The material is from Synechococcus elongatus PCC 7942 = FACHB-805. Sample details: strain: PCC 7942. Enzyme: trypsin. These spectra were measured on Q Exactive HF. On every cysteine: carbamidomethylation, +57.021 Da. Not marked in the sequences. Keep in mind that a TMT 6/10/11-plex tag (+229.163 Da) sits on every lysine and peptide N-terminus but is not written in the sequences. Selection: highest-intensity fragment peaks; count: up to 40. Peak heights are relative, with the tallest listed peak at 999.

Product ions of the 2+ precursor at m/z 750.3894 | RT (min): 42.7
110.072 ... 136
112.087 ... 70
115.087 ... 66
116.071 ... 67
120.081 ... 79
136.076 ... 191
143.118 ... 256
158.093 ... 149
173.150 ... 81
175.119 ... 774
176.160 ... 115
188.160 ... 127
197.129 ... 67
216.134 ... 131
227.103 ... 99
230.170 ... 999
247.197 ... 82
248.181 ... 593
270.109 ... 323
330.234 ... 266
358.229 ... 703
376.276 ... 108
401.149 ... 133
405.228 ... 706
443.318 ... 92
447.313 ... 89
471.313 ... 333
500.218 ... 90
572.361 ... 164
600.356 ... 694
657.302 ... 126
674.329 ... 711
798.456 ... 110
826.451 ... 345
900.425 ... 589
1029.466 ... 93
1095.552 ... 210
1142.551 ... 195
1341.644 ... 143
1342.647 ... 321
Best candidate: QLEPEPGDMVR
Reliability: almost certain, 99%
Alternative assignments: none found
Modifications: only the fixed ones
Calculated monoisotopic mass: 1498.7653 Da
Share of listed intensity explained: 75%
Backbone bonds with an ion: 6 of 10
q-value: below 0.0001
Organism: Synechococcus sp.
Neutral mass: 1498.764 Da
Residues the ladder does not order: P4-E5, P6-D8, M9-V10
Explained peaks:
110.072 ... 136 ?
112.087 ... 70 Imm-R-NH3
115.087 ... 66 ?
116.071 ... 67 ?
120.081 ... 79 ?
136.076 ... 191 ?
143.118 ... 256 ?
158.093 ... 149 y1-NH3+
173.150 ... 81 ?
175.119 ... 774 y1+
176.160 ... 115 ?
188.160 ... 127 ?
197.129 ... 67 ?
216.134 ... 131 ?
227.103 ... 99 internal EP
230.170 ... 999 intact tag
247.197 ... 82 ?
248.181 ... 593 ?
270.109 ... 323 internal PGD
330.234 ... 266 a1+
358.229 ... 703 b1+
376.276 ... 108 ?
401.149 ... 133 internal PGDM
405.228 ... 706 y3+
443.318 ... 92 a2+
447.313 ... 89 ?
471.313 ... 333 b2+
500.218 ... 90 internal PGDMV
572.361 ... 164 a3+
600.356 ... 694 b3+
657.302 ... 126 y6-NH3+
674.329 ... 711 y6+
798.456 ... 110 a5+
826.451 ... 345 b5+
900.425 ... 589 y8+
1029.466 ... 93 y9+
1095.552 ... 210 b8+
1142.551 ... 195 y10+
1341.644 ... 143 ?
1342.647 ... 321 ?